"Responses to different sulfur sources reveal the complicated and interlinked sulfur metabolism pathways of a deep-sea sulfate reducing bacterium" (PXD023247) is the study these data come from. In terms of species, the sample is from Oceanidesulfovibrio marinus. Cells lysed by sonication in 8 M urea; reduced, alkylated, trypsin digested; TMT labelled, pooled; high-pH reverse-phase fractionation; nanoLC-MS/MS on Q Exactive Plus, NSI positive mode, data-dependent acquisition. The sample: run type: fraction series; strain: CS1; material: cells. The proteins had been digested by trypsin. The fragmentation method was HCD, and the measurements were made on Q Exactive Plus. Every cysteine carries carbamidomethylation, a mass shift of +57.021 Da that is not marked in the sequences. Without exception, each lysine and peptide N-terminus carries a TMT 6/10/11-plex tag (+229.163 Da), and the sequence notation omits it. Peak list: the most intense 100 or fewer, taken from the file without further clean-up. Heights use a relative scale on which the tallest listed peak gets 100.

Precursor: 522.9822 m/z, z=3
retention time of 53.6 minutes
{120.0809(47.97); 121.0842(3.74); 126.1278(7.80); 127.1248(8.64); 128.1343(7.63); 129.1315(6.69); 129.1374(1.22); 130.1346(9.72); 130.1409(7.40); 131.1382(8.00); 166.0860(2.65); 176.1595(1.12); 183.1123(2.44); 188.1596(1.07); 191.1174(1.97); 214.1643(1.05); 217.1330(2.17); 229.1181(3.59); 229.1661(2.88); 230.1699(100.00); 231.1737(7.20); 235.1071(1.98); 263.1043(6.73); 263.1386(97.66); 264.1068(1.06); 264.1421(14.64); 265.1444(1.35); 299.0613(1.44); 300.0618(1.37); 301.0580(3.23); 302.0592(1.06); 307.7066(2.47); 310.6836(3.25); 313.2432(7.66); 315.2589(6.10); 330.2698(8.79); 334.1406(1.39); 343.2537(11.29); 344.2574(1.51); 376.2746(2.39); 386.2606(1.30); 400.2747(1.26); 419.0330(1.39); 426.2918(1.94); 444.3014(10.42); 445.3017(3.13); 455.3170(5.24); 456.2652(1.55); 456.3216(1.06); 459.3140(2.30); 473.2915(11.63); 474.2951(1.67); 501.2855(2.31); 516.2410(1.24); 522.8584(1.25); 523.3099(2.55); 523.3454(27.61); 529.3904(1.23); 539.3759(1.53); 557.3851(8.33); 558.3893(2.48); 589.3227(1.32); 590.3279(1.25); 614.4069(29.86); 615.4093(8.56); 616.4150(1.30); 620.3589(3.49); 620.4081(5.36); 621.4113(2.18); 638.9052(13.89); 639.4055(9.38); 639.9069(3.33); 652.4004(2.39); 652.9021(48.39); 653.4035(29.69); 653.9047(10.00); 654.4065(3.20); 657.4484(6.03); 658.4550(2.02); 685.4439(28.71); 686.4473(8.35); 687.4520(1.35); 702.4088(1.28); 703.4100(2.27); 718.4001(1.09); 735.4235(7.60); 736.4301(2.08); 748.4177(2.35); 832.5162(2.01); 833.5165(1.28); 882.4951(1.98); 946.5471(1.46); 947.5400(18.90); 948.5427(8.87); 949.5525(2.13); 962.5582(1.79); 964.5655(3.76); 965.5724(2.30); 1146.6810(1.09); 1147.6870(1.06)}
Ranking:
  ITLGAFDKPF - very high
Monoisotopic mass: 1565.9223 Da
Peak annotations:
120.08 → F immonium
121.08 → F immonium 13C
126.13 → reporter
127.12 → reporter
128.13 → reporter
129.13 → reporter
129.14 → reporter
130.13 → reporter
130.14 → reporter
131.14 → reporter
166.09 → y1
230.17 → whole tag
231.17 → whole tag 13C
235.11 → internal-FD-CO
263.10 → internal-FD
263.14 → y2
264.11 → internal-FD 13C
264.14 → y2 13C
265.14 → y2 13C2
315.26 → a1
334.14 → internal-AFD
343.25 → b1
344.26 → b1 13C
426.29 → b2-H2O
444.30 → b2
445.30 → b2 13C
455.32 → internal-KP
456.32 → internal-KP 13C
473.29 → internal-DK
474.30 → internal-DK 13C
529.39 → a3
539.38 → b3-H2O
557.39 → b3
558.39 → b3 13C
614.41 → b4
615.41 → b4 13C
616.42 → b4 13C2
620.36 → internal-FDK
652.90 → b8++
653.40 → b8++ 13C
653.90 → b8++ 13C2
654.41 → b8++ 13C3
657.45 → a5
658.46 → a5 13C
685.44 → b5
686.45 → b5 13C
687.45 → b5 13C2
718.40 → y4-NH3
735.42 → y4
736.43 → y4 13C
832.52 → b6
833.52 → b6 13C
882.50 → y5
947.54 → b7
948.54 → b7 13C
949.55 → b7 13C2